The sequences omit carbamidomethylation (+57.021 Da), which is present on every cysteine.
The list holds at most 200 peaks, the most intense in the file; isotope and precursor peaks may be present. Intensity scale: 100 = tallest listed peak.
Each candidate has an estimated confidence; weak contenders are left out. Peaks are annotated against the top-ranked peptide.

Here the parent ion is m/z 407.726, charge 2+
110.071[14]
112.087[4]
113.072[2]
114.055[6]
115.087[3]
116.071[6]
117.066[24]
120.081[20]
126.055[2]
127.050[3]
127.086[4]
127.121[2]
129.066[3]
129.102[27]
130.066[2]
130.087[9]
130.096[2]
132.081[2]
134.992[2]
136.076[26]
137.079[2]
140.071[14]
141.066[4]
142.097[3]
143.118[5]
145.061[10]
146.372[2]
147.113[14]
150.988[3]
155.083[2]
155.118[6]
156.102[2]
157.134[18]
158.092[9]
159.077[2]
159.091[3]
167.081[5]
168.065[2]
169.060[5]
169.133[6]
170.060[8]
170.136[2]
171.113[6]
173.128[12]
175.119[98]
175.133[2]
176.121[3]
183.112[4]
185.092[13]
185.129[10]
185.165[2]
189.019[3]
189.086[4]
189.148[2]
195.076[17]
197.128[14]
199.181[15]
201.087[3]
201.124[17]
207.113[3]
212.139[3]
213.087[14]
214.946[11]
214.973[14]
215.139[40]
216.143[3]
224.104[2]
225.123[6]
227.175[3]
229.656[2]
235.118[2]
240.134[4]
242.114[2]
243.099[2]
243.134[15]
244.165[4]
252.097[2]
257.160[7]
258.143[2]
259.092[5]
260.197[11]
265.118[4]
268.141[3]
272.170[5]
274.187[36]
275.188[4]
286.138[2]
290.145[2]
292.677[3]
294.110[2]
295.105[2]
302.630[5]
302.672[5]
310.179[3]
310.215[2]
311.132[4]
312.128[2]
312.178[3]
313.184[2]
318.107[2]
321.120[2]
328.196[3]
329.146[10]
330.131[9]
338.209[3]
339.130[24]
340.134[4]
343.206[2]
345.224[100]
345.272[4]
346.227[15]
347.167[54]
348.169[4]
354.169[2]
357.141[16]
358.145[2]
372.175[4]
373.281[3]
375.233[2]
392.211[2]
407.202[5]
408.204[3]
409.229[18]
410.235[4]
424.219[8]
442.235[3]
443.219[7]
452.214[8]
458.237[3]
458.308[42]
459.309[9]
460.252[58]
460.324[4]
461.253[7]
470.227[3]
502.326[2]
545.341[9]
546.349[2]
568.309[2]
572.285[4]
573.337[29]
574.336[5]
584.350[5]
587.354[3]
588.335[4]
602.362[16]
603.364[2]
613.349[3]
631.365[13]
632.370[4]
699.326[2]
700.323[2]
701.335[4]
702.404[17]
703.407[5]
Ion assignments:
- y1+, 175.119
- y2+, 274.187
- y3+, 345.224
- y4+, 458.308
- y4++, 229.656
- y5+, 545.341
- y6+, 602.362
- b2+, 213.087
- b4+, 357.141
- b5+, 470.227
- y1-NH3+, 158.092
- y2-NH3+, 257.160
- y3-NH3+, 328.196
- y6-H2O+, 584.350
- y6-H2O++, 292.677
- y7-H2O++, 343.206
- b2-H2O+, 195.076
- b3-H2O+, 252.097
- b4-H2O+, 339.130
- b5-H2O+, 452.214
- a2+, 185.092
- a3+, 242.114
- a4+, 329.146
- internal-GSL-H2O, 240.134
- internal-GSL, 258.143
- Imm-R-NH3, 112.087
- y1+ isotope, 176.121
- y2+ isotope, 275.188
- b4-H2O+ isotope, 340.134
- y3+ isotope, 346.227
- b4+ isotope, 358.145
- y4+ isotope, 459.309
- y5+ isotope, 546.349
- y6+ isotope, 603.364
Candidates, best first:
* (pyro)-QTGSLAVR, probability 99%
PTMs: cyclisation to pyroglutamate on the N-terminus; Molecular formula: C34H59N11O12; Intensity explained: 36%; Bonds covered: 6 of 7; From protein: V-type proton ATPase subunit C (VatpC, C6ZDC2); Protein positions: 164-171; Species: Brachypodium distachyon; Observed mass: 813.437 Da

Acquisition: Taxon: Brachypodium distachyon. Sample conditions: material: leaf; health: healthy; extract: co-immunoprecipitation eluate, in-gel trypsin digest. Digest: trypsin. Spectra were recorded on Q Exactive HF using HCD fragmentation.